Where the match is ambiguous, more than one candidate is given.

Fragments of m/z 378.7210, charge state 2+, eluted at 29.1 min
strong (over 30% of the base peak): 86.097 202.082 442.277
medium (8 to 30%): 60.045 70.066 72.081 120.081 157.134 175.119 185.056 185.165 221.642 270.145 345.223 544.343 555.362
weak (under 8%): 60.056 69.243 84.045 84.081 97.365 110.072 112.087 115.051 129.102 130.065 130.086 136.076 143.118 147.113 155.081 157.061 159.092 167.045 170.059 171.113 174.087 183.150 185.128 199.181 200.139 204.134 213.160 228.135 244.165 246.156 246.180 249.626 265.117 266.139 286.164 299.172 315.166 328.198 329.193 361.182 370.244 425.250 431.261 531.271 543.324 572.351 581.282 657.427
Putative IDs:
1. SNLPGLR	highly likely, 90%
PTMs: none; Formula: C32H57N11O10; Calculated mass: 755.4290 Da; Precursor error: -2.0 ppm; Matched intensity: 65%; Cleavages seen: 4 of 6; Taxon: Paracoccus denitrificans; Observed mass: 755.427 Da; Order not shown by the fragments: S1-N2, G5-L6
Peaks accounted for: a(1) at 60.05, immonium P at 70.07, immonium L/I at 86.10, immonium R-NH3 at 112.09, internal GL-CO at 143.12, internal PG at 155.08, internal GL at 171.11, a(2) at 174.09, y(1) at 175.12, b(2)-NH3 at 185.06, internal NL-CO at 200.14, b(2) at 202.08, y(4)^2 at 221.64, internal NL at 228.14, b(3) at 315.17, y(3)-NH3 at 328.20, y(3) at 345.22, y(4)-NH3 at 425.25, y(4) at 442.28, y(5) at 555.36

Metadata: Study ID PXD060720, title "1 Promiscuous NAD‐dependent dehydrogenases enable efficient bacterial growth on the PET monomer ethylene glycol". In terms of species, the sample is from Paracoccus denitrificans SD1. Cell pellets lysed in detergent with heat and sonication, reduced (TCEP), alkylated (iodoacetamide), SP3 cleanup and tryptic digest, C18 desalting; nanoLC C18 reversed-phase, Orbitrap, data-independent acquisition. Sample conditions: material: cells. The sample was digested using trypsin. Instrument: Orbitrap Exploris 480; fragmentation: HCD.